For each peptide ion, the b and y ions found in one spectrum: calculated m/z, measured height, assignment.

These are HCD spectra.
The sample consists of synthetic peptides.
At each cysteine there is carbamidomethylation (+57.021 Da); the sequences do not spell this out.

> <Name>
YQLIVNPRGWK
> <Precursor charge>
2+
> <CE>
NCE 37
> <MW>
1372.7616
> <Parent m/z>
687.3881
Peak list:
147.113;4 y1
292.129;100 b2
322.187;1 y5++
333.192;1 y2
379.209;1 y6++
390.214;4 y3
405.213;26 b3
428.743;2 y7++
485.285;1 y8++
518.297;1 b4
541.827;1 y9++
546.315;2 y4
617.366;1 b5
643.367;22 y5
757.410;23 y6
856.479;48 y7
969.563;34 y8
1041.584;1 b9
1082.647;43 y9
1210.705;1 y10

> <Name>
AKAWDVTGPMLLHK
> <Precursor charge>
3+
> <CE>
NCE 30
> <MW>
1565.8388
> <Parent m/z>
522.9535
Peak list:
147.113;98 y1
200.139;53 b2
271.176;18 b3
284.172;47 y2
286.645;9 b5++
369.720;100 y6++
397.256;32 y3
398.231;66 y7++
415.214;7 b8++
448.755;24 y8++
510.340;46 y4
555.802;7 y10++
572.283;67 b5
641.380;40 y5
648.842;9 y11++
671.351;42 b6
684.361;23 y12++
738.433;60 y6
795.455;71 y7
829.420;28 b8
896.502;45 y8
995.571;9 y9
1057.514;6 b10
1110.598;10 y10

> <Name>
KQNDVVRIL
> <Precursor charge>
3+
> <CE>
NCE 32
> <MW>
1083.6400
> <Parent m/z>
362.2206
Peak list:
132.102;5 y1
243.619;1 b4++
245.186;3 y2
257.161;3 b2
371.204;7 b3
401.287;25 y3
486.231;39 b4
500.355;100 y4
585.299;2 b5
599.424;3 y5

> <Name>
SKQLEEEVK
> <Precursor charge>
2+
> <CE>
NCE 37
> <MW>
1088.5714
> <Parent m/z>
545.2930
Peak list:
147.113;78 y1
216.134;100 b2
246.181;80 y2
344.193;46 b3
375.224;22 y3
457.277;9 b4
472.240;2 b8++
501.777;13 y8++
504.266;40 y4
586.320;4 b5
633.309;45 y5
715.362;6 b6
746.393;72 y6
844.405;7 b7
874.452;55 y7
943.473;2 b8

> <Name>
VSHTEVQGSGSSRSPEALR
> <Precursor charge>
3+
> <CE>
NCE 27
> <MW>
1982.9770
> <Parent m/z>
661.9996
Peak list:
175.119;4 y1
187.108;3 b2
324.167;17 b3
359.240;6 y3
425.214;10 b4
530.281;1 y10++
554.257;8 b5
573.797;2 y11++
602.307;16 y12++
653.325;7 b6
666.337;22 y13++
672.367;3 y6
715.871;35 y14++
780.392;50 y15++
781.384;13 b7
813.379;3 b16++
830.916;100 y16++
848.898;2 b17++
899.446;14 y17++
905.440;1 b18++
925.437;1 b9
942.962;5 y18++

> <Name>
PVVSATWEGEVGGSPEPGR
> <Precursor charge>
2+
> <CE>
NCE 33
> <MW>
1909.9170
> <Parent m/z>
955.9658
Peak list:
175.119;6 y1
197.128;100 b2
296.197;44 b3
329.193;62 y3
383.229;19 b4
454.266;17 b5
458.236;1 y4
555.289;37 y5
642.321;11 y6
699.342;15 y7
741.393;3 b7
756.363;61 y8
855.432;39 y9
870.436;7 b8
927.457;4 b9
984.474;13 y10
1041.496;90 y11
1056.500;6 b10
1155.568;2 b11
1170.539;57 y12
1356.618;48 y13
1457.666;37 y14
1528.703;14 y15
1615.735;19 y16
1714.803;7 y17